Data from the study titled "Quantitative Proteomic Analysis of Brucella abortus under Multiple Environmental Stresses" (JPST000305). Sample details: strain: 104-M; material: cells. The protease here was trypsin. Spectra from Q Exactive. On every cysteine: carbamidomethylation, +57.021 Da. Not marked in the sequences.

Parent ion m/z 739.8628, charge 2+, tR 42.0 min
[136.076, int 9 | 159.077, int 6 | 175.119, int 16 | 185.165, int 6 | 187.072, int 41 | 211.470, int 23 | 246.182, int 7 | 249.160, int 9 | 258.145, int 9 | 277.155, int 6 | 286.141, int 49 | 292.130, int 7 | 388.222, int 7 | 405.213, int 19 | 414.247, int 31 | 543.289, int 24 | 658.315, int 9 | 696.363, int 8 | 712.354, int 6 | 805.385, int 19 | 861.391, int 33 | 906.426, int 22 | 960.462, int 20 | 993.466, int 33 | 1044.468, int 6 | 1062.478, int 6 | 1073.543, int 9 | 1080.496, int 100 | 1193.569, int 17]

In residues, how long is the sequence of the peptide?
14 amino acid residues.

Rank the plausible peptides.
GEVISSTFDEPAAR, probability 99%

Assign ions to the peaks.
175.119 -> y1, 414.247 -> y4, 543.289 -> y5, 658.315 -> y6, 805.385 -> y7, 906.426 -> y8, 993.466 -> y9, 1080.496 -> y10, 1193.569 -> y11, 187.072 -> b2, 286.141 -> b3, 1062.478 -> y10-H2O, 159.077 -> a2, 258.145 -> a3

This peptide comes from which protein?
Transcription termination factor Rho (rho, Q57AJ4), residues 228 to 241.